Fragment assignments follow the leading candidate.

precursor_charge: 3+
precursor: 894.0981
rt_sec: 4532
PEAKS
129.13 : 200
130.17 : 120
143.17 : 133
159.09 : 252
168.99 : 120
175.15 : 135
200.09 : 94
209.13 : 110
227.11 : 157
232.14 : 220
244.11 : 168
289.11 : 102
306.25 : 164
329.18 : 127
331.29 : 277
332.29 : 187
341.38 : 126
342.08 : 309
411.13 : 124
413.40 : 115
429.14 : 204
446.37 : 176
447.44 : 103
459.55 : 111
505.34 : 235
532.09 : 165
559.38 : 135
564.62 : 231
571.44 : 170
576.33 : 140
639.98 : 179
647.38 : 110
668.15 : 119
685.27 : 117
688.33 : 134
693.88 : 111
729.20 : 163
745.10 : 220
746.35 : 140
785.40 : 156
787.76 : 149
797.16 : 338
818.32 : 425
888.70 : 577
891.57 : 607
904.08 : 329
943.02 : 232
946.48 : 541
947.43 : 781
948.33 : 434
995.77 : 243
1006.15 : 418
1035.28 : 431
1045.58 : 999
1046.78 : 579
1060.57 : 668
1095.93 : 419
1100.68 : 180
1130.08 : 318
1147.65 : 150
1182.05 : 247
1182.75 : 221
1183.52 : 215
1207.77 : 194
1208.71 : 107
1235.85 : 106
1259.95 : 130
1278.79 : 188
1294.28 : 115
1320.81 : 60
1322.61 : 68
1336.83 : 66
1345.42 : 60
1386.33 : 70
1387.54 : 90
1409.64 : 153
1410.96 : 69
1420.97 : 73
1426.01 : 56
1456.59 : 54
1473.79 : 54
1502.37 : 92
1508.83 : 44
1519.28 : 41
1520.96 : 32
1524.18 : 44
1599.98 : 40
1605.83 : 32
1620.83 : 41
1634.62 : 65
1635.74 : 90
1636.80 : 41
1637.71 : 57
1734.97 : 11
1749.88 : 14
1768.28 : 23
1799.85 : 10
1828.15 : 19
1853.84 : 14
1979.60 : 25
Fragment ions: y1 175.15, y2 232.14, y3 331.29, y4 446.37, y5 559.38, y6 688.33, y9 947.43, y10 1060.57, y11 1207.77, y13 1409.64, y15 1635.74, y15++ 818.32, y19++ 1035.28, b2 129.13, b3 200.09, b4 329.18, b7++ 306.25, b9 785.40, b11 1045.58, b14++ 693.88, b15 1473.79, b16 1620.83, y4-NH3 429.14, y9 13C 948.33, y11 13C 1208.71, y15 13C 1636.80
First choice: GAAEGKPSSLFPEDSFIDSGEIDVGR (firm)
Modifications: none | Theoretical neutral mass: 2679.2664 Da | Precursor error: +2.3 ppm | Matched intensity: 36% | Cleavages seen: 17 of 25 | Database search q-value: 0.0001 | Protein: Teneurin-4 (Tenm4, Q3UHK6) | Residues: 417-442 | Observed mass: 2679.272 Da | Order not shown by the fragments: G1-A2, G5-P7, L10-F11, P12-E13, D18-G20

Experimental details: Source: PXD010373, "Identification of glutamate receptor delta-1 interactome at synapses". Origin (species): Mus musculus. Recorded for this sample: strain: Swiss; material: brain synaptic membrane fraction; time: postnatal day 15; extract: immunoprecipitation, on-bead tryptic digest. Digested with trypsin. Setup: Orbitrap Fusion Lumos, HCD. Fragment m/z values are accurate only to about 0.5.